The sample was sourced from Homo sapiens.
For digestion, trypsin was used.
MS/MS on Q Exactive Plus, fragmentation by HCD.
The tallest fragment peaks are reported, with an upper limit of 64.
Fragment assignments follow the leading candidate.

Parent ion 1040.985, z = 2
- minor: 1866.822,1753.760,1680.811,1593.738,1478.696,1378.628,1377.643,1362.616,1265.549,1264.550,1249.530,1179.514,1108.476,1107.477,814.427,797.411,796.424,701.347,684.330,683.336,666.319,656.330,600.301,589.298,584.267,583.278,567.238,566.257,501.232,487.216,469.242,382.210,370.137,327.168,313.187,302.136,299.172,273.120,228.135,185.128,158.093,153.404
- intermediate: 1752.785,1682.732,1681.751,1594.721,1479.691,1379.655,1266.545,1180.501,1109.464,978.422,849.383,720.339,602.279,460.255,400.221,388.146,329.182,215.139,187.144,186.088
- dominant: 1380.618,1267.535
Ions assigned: {"1267.535": "y10", "1380.618": "y11", "1180.501": "y9", "187.144": "a2", "1681.751": "y14", "1109.464": "y8", "1594.721": "y13", "329.182": "b3", "1479.691": "y12", "978.422": "y7", "215.139": "b2", "388.146": "internal NASD", "849.383": "y6", "720.339": "y5", "1752.785": "y15", "460.255": "y3", "400.221": "b4", "602.279": "b6", "186.088": "internal NA", "185.128": "y1", "158.093": "internal NA-CO", "683.336": "b7-H2O", "701.347": "b7", "1866.822": "y16", "584.267": "b6-H2O", "589.298": "y4", "228.135": "internal LN", "1362.616": "y11-H2O", "313.187": "y2", "1249.530": "y10-H2O", "469.242": "b5-H2O", "382.210": "b4-H2O", "797.411": "b8-NH3", "796.424": "b8-H2O", "299.172": "internal LNA", "273.120": "internal NAS", "814.427": "b8", "302.136": "internal SDV"}
Best candidate: TLNASDVLSAMEEMEFQR[Label:13C(6)15N(4)], 99%
Modifications: a heavy SILAC label on R18
Molecular formula: C80[13C]6H139N19[15N]4O32S2
Intensity explained: 79%
Backbone bonds with an ion: 16 of 17
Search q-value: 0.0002
Protein match: DNA polymerase epsilon subunit 3 (POLE3, Q9NRF9)
Neutral mass: 2079.955 Da